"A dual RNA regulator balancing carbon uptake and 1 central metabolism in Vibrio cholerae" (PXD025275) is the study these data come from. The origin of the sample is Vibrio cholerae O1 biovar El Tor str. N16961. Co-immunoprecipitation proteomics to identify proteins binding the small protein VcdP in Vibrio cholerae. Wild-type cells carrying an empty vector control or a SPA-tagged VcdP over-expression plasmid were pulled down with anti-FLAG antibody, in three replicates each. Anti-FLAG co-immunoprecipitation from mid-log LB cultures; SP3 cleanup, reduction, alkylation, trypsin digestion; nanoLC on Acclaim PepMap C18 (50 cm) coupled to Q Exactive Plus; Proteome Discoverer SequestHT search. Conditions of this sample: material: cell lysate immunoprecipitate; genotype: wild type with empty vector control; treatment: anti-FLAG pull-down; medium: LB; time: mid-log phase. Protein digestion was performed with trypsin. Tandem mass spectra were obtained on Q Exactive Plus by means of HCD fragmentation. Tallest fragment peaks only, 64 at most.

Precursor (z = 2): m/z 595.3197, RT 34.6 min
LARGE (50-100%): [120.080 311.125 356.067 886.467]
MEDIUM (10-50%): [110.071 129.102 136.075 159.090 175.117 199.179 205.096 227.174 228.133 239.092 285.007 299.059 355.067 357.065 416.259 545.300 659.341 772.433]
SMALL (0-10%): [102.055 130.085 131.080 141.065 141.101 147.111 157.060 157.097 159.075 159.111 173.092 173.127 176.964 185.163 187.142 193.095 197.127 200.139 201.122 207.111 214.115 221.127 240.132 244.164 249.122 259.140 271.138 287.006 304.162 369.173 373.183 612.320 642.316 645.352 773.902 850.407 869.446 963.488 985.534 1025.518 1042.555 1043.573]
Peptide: FGVNLNEGALR 0.99
Chemical formula: C52H84N16O16
Precursor error: -0.2 ppm
Share of listed intensity explained: 36%
Backbone bonds with an ion: 8 of 10
Protein's organism: Vibrio cholerae
Neutral mass: 1188.625 Da
Peak labels:
- 175.117: y1
- 416.259: y4
- 545.300: y5
- 659.341: y6
- 772.433: y7
- 886.467: y8
- 985.534: y9
- 1042.555: y10
- 205.096: b2
- 304.162: b3
- 642.316: y6-NH3
- 869.446: y8-NH3
- 271.138: int. GVN
- 102.055: immonium E
- 120.080: immonium F